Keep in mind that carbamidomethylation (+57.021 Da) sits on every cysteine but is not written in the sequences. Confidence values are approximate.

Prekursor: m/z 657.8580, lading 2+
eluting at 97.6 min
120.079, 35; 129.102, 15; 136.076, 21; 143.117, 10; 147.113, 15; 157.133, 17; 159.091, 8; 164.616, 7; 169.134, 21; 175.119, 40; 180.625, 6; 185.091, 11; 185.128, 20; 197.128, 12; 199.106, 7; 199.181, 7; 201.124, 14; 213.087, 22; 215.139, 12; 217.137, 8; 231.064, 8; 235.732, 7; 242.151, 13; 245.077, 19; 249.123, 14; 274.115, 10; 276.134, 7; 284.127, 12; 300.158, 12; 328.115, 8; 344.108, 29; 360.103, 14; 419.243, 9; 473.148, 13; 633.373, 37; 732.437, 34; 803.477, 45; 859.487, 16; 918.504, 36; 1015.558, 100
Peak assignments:
a(2)	157.133
y(1)	175.119
internal DP-28	185.091
b(2)	185.128
internal LT-18	197.128
internal DP	213.087
internal LT	215.139
b(3)	300.158
internal DPD	328.115
y(3)	419.243
y(5)	633.373
y(6)	732.437
y(7)	803.477
y(8)	918.504
y(9)	1015.558
Candidates:
#1 LADPDAVLTMLR, secure, 99%
Mods: none; Precursor mass error: +0.1 ppm; Intensity explained: 55%; Cleavages seen: 8 of 11; Neutral mass: 1313.701 Da

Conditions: The sample: organism: Cuerna striata; material: spermatostyles (pooled from several males); extract: SDS-PAGE gel slice, in-gel tryptic digest; fraction: gel slice 3. The digest was prepared with trypsin. Instrument: Orbitrap Fusion Lumos.